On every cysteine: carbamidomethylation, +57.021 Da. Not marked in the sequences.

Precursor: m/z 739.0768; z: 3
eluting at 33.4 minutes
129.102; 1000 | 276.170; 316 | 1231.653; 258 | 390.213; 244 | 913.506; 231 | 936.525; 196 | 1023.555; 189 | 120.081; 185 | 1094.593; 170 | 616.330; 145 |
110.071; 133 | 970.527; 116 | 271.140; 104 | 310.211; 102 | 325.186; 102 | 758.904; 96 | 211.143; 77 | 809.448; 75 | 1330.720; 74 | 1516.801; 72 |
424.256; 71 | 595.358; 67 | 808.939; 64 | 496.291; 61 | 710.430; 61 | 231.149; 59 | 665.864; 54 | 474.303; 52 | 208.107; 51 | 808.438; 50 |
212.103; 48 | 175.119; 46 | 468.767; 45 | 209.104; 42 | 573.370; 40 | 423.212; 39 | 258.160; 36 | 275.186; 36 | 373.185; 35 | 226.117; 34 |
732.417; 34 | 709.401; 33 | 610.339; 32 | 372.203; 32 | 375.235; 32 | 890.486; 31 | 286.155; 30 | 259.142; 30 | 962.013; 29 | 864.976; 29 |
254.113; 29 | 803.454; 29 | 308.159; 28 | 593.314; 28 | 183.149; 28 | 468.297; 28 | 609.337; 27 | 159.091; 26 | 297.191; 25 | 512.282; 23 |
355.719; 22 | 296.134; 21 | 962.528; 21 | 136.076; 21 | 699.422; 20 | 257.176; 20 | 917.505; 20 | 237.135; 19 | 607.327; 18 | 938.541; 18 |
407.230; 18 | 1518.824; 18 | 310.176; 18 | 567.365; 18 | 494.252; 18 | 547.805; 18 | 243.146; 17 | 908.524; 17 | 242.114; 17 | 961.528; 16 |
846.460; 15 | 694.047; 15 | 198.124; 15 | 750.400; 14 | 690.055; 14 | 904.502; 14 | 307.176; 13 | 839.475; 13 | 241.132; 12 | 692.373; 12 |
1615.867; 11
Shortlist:
1. FKNPLVWVHASPEHVVVTR | 0.99
Mods: none; Elemental formula: C104H159N29O25; Monoisotopic mass: 2214.2062 Da; Intensity explained: 68%; Source protein: Inter-alpha-trypsin inhibitor heavy chain H4 (ITIH4, Q14624); Protein positions: 787-805; Neutral mass: 2214.209 Da; Residues the ladder does not order: none
What each peak is: 110.07: imm H; 120.08: imm F; 159.09: imm W; 175.12: y1; 183.15: internal PL-CO; 209.10: internal HA; 211.14: internal PL; 212.10: internal NP; 237.14: internal VH; 243.15: internal KN; 258.16: b2-H2O; 259.14: b2-NH3; 276.17: b2; 286.16: internal VW; 296.13: internal HAS; 310.21: internal PLV; 325.19: internal NPL; 355.72: y6^2; 372.20: b3-H2O; 373.19: b3-NH3; 375.24: y3; 390.21: b3; 423.21: internal WVH; 424.26: internal NPLV; 468.77: y8^2; 474.30: y4; 494.25: internal WVHA; 496.29: internal PLVW; 512.28: y9^2; 547.81: y10^2; 573.37: y5; 595.36: internal PLVWV; 607.33: y11-H2O^2; 609.34: y16^3; 616.33: y11^2; 665.86: y12^2; 690.06: y18^3; 699.42: b6; 710.43: y6; 732.42: internal PLVWVH; 758.90: y13^2; 808.44: y14^2; 808.94: y14^2 isotope; 839.48: y7; 864.98: y15^2; 904.50: y16-H2O^2; 913.51: y16^2; 936.53: y8; 961.53: b17-H2O^2; 962.01: b17-NH3^2; 970.53: b17^2; 1023.56: y9; 1094.59: y10; 1231.65: y11; 1330.72: y12; 1516.80: y13; 1615.87: y14

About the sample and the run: Sample from Homo sapiens. Experimental condition: material: urine; clinical group: healthy; extract: protein fraction (ultrafiltration retentate, digested); fraction: fraction 7-9; method: LC-MS/MS, Q Exactive. Fragmentation type: HCD.